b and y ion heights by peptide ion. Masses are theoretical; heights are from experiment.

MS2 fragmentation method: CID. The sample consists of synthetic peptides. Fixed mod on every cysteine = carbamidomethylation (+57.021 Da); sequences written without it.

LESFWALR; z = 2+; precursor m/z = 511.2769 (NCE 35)
175.119 = 3 y1; 243.134 = 41 b2; 273.163 = 1 y4++; 288.203 = 7 y2; 330.166 = 7 b3; 346.698 = 1 y5++
359.240 = 14 y3; 390.214 = 2 y6++; 454.735 = 1 y7++; 477.234 = 4 b4; 545.319 = 26 y4; 663.314 = 5 b5
692.388 = 14 y5; 734.351 = 4 b6; 779.420 = 100 y6; 847.435 = 4 b7; 908.462 = 4 y7

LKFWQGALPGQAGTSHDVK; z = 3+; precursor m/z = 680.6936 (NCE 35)
195.131 = 1 b3++; 242.186 = 7 b2; 246.181 = 19 y2; 288.171 = 1 b4++; 343.677 = 1 y6++; 352.200 = 1 b5++
361.208 = 2 y3; 372.188 = 4 y7++; 389.255 = 3 b3; 407.706 = 4 y8++; 416.229 = 1 b7++; 471.736 = 3 y9++
472.771 = 2 b8++; 498.267 = 5 y4; 500.246 = 3 y10++; 521.298 = 1 b9++; 548.773 = 82 y11++; 549.808 = 12 b10++
575.334 = 5 b4; 585.299 = 7 y5; 605.315 = 15 y12++; 613.838 = 7 b11++; 640.833 = 5 y13++; 649.356 = 10 b12++
669.344 = 28 y14++; 686.347 = 6 y6; 703.393 = 10 b5; 728.391 = 1 b14++; 733.373 = 6 y15++; 743.368 = 27 y7
760.414 = 1 b6; 771.907 = 1 b15++; 814.405 = 22 y8; 826.413 = 20 y16++; 831.451 = 14 b7; 840.436 = 3 b16++
897.950 = 100 b17++; 899.947 = 80 y17++; 942.464 = 2 y9; 944.535 = 53 b8; 947.484 = 18 b18++; 963.995 = 1 y18++
999.485 = 7 y10; 1041.588 = 1 b9; 1096.538 = 19 y11; 1098.609 = 6 b10; 1209.622 = 2 y12; 1226.668 = 3 b11
1280.659 = 1 y13; 1297.705 = 1 b12; 1337.681 = 1 y14; 1354.727 = 1 b13

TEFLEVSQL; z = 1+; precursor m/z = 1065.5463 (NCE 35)
347.193 = 2 y3; 378.166 = 7 b3; 446.261 = 6 y4; 491.250 = 6 b4; 575.304 = 18 y5; 620.293 = 30 b5
688.388 = 23 y6; 719.361 = 100 b6; 806.393 = 36 b7; 835.456 = 20 y7; 934.452 = 86 b8

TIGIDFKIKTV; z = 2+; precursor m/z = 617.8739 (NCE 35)
215.139 = 5 b2; 219.134 = 4 y2; 272.160 = 3 b3; 347.229 = 2 y3; 368.242 = 1 y6++; 385.245 = 2 b4
388.221 = 2 b7++; 460.313 = 2 y4; 482.297 = 17 y8++; 500.271 = 100 b5; 508.811 = 3 b9++; 510.808 = 26 y9++
559.334 = 18 b10++; 567.350 = 2 y10++; 588.408 = 2 y5; 647.340 = 1 b6; 735.476 = 5 y6; 775.435 = 3 b7
850.503 = 10 y7; 888.519 = 6 b8; 963.587 = 2 y8; 1016.614 = 11 b9; 1020.609 = 16 y9; 1117.662 = 1 b10

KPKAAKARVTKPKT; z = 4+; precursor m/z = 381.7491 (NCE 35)
120.066 = 1 y1; 166.113 = 1 b5+++; 173.110 = 1 y3++; 208.811 = 1 b6+++; 226.155 = 3 b2; 237.158 = 1 y4++
248.160 = 1 y2; 248.666 = 1 b5++; 277.180 = 1 y7+++; 287.682 = 1 y5++; 300.859 = 1 y8+++; 312.713 = 1 b6++
317.547 = 1 b9+++; 337.216 = 1 y6++; 343.557 = 1 y9+++; 345.213 = 1 y3; 351.229 = 1 b10+++; 354.250 = 1 b3
390.915 = 1 y11+++; 393.928 = 1 b11+++; 415.266 = 1 y7++; 426.279 = 16 b12+++; 426.282 = 16 b8++; 433.614 = 2 y12+++
450.785 = 4 y8++; 465.965 = 100 y13+++; 468.977 = 14 b13+++; 473.308 = 1 y4; 475.817 = 1 b9++; 496.324 = 1 b5
514.832 = 2 y9++; 526.340 = 1 b10++; 550.351 = 1 y10++; 574.356 = 1 y5; 585.870 = 7 y11++; 590.388 = 1 b11++
638.914 = 3 b12++; 649.917 = 1 y12++; 673.424 = 1 y6; 1051.673 = 1 b10

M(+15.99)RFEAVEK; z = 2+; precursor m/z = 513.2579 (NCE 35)
147.113 = 6 y1; 276.155 = 22 y2; 288.155 = 1 y5++; 290.631 = 1 b4++; 304.144 = 3 b2; 326.150 = 3 b5++
361.690 = 4 y6++; 375.224 = 8 y3; 375.684 = 8 b6++; 439.740 = 12 y7++; 440.205 = 12 b7++; 446.261 = 36 y4
451.212 = 3 b3; 575.304 = 3 y5; 580.255 = 34 b4; 651.292 = 34 b5; 722.372 = 22 y6; 750.360 = 100 b6
878.473 = 8 y7; 879.403 = 94 b7

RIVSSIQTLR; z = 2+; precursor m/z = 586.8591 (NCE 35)
175.119 = 32 y1; 270.192 = 10 b2; 272.166 = 10 b5++; 288.203 = 13 y2; 315.700 = 4 y5++; 359.216 = 3 y6++
369.261 = 12 b3; 389.251 = 7 y3; 392.737 = 2 b7++; 443.261 = 22 b8++; 452.267 = 5 y8++; 456.293 = 14 b4
508.809 = 8 y9++; 517.309 = 11 y4; 543.325 = 31 b5; 630.393 = 12 y5; 656.409 = 47 b6; 717.425 = 19 y6
784.468 = 58 b7; 804.457 = 35 y7; 885.515 = 56 b8; 903.526 = 60 y8; 998.599 = 100 b9; 1016.610 = 93 y9

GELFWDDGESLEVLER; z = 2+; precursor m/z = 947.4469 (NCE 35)
300.155 = 7 b3; 304.162 = 6 y2; 417.246 = 31 y3; 447.224 = 11 b4; 516.272 = 28 y9++; 516.314 = 28 y4
573.786 = 1 y10++; 631.299 = 1 y11++; 633.303 = 18 b5; 645.357 = 36 y5; 724.339 = 12 y12++; 748.330 = 12 b6
758.441 = 19 y6; 797.873 = 33 y13++; 845.473 = 71 y7; 854.415 = 19 y14++; 863.357 = 15 b7; 918.936 = 1 y15++
920.378 = 4 b8; 974.515 = 12 y8; 1031.537 = 50 y9; 1049.421 = 23 b9; 1136.453 = 7 b10; 1146.564 = 42 y10
1249.537 = 14 b11; 1261.591 = 100 y11; 1378.580 = 17 b12; 1447.670 = 71 y12; 1477.648 = 24 b13; 1590.732 = 10 b14
1594.738 = 9 y13; 1707.822 = 1 y14; 1719.775 = 6 b15

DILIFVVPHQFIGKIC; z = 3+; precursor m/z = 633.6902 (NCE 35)
179.048 = 1 y1; 229.118 = 9 b2; 239.128 = 1 y4++; 292.133 = 1 y2; 295.670 = 1 y5++; 342.202 = 33 b3
369.204 = 1 y6++; 420.228 = 1 y3; 433.234 = 1 y7++; 455.286 = 25 b4; 477.249 = 2 y4; 501.763 = 5 y8++
550.289 = 38 y9++; 581.835 = 1 b10++; 590.333 = 3 y5; 599.824 = 35 y10++; 602.355 = 12 b5; 649.358 = 20 y11++
655.369 = 2 b11++; 701.423 = 20 b6; 711.911 = 1 b12++; 722.892 = 100 y12++; 737.401 = 1 y6; 779.434 = 75 y13++
800.492 = 17 b7; 804.469 = 1 b14++; 835.976 = 59 y14++; 861.011 = 2 b15++; 865.460 = 1 y7; 892.518 = 1 y15++
897.544 = 1 b8; 1002.519 = 1 y8; 1034.603 = 1 b9; 1099.572 = 1 y9; 1162.662 = 1 b10; 1198.640 = 1 y10
1309.730 = 1 b11; 1422.814 = 1 b12

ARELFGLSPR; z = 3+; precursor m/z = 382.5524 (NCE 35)
114.576 = 1 b2++; 136.589 = 1 y2++; 175.119 = 1 y1; 180.106 = 6 y3++; 228.146 = 5 b2; 235.640 = 1 b4++
236.648 = 15 y4++; 265.158 = 27 y5++; 272.172 = 20 y2; 309.174 = 42 b5++; 337.685 = 21 b6++; 338.692 = 17 y6++
359.204 = 100 y3; 394.227 = 47 b7++; 395.235 = 34 y7++; 437.743 = 12 b8++; 459.756 = 1 y8++; 470.272 = 20 b4
472.288 = 16 y4; 486.269 = 1 b9++; 529.309 = 49 y5; 537.806 = 1 y9++; 617.341 = 39 b5; 674.362 = 14 b6
676.378 = 3 y6; 787.446 = 3 b7; 789.462 = 1 y7; 874.478 = 1 b8

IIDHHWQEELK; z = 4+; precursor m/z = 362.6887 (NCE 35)
147.113 = 5 y1; 195.123 = 1 y3++; 206.112 = 1 b5+++; 227.175 = 3 b2; 240.134 = 1 b4++; 260.197 = 23 y2
268.138 = 2 b6+++; 308.664 = 10 b5++; 310.824 = 8 b7+++; 342.202 = 2 b3; 353.838 = 95 b8+++; 369.517 = 4 y8+++
389.239 = 8 y3; 396.853 = 11 b9+++; 401.703 = 8 b6++; 407.860 = 22 y9+++; 416.714 = 3 y6++; 445.554 = 100 y10+++
465.733 = 22 b7++; 479.261 = 1 b4; 485.243 = 2 y7++; 518.282 = 8 y4; 530.254 = 17 b8++; 553.773 = 2 y8++
594.775 = 8 b9++; 611.286 = 2 y9++; 616.320 = 1 b5; 646.341 = 1 y5; 651.317 = 1 b10++; 802.399 = 1 b6
832.420 = 1 y6; 930.458 = 1 b7; 969.479 = 1 y7; 1059.501 = 1 b8